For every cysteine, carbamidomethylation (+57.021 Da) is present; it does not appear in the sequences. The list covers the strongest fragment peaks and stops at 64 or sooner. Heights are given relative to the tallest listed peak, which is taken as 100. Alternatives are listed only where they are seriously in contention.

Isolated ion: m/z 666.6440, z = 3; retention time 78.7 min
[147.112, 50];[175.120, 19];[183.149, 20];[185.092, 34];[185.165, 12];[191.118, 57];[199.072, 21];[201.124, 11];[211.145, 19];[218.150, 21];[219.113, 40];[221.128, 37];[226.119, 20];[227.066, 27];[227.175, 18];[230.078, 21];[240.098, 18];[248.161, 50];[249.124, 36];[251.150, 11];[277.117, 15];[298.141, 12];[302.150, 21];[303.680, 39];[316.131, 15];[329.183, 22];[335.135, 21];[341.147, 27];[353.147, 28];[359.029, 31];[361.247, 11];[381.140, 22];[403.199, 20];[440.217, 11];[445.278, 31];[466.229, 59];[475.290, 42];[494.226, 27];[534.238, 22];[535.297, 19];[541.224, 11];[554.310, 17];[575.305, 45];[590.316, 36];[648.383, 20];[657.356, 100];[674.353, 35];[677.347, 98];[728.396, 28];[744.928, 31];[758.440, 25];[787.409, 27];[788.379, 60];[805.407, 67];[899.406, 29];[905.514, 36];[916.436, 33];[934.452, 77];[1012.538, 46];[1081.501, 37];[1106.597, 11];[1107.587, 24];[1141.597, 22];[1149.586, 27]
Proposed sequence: FATTMYTTFEQSDNLTK (firm)
Theoretical neutral mass: 1996.9088 Da | Precursor error: +0.7 ppm | Cleavages seen: 10 of 16 | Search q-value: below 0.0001 | Observed mass: 1996.910 Da
Ion assignments:
[147.112, 50] "y1";[175.120, 19] "none";[183.149, 20] "none";[185.092, 34] "none";[185.165, 12] "none";[191.118, 57] "a2";[199.072, 21] "none";[201.124, 11] "none";[211.145, 19] "none";[218.150, 21] "none";[219.113, 40] "b2";[221.128, 37] "none";[226.119, 20] "none";[227.066, 27] "none";[227.175, 18] "none";[230.078, 21] "none";[240.098, 18] "none";[248.161, 50] "y2";[249.124, 36] "none";[251.150, 11] "none";[277.117, 15] "none";[298.141, 12] "none";[302.150, 21] "b3-H2O";[303.680, 39] "none";[316.131, 15] "none";[329.183, 22] "NLT internal";[335.135, 21] "none";[341.147, 27] "none";[353.147, 28] "none";[359.029, 31] "none";[361.247, 11] "y3";[381.140, 22] "none";[403.199, 20] "none";[440.217, 11] "none";[445.278, 31] "none";[466.229, 59] "none";[475.290, 42] "y4";[494.226, 27] "none";[534.238, 22] "b5-H2O";[535.297, 19] "none";[541.224, 11] "none";[554.310, 17] "none";[575.305, 45] "none";[590.316, 36] "y5";[648.383, 20] "none";[657.356, 100] "none";[674.353, 35] "none";[677.347, 98] "y6";[728.396, 28] "none";[744.928, 31] "none";[758.440, 25] "none";[787.409, 27] "y7-H2O";[788.379, 60] "y7-NH3";[805.407, 67] "y7";[899.406, 29] "b8-H2O";[905.514, 36] "none";[916.436, 33] "y8-H2O";[934.452, 77] "y8";[1012.538, 46] "none";[1081.501, 37] "y9";[1106.597, 11] "none";[1107.587, 24] "none";[1141.597, 22] "none";[1149.586, 27] "none"
Looks chimeric with: EDGPLIILHGNLAPDGAVAK (3+), giving 218.15 y2; 445.28 y5; 657.36 y7; 728.40 y8; 1012.54 y11

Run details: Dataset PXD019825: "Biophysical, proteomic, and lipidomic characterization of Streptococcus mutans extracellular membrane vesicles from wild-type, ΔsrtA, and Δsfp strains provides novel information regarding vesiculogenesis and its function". The material is from Streptococcus mutans serotype C. The sample: material: cytoplasmic membrane; medium: Terleckyj defined medium; genotype: wild type. The protease here was trypsin. The mass spectrometer was Q Exactive HF.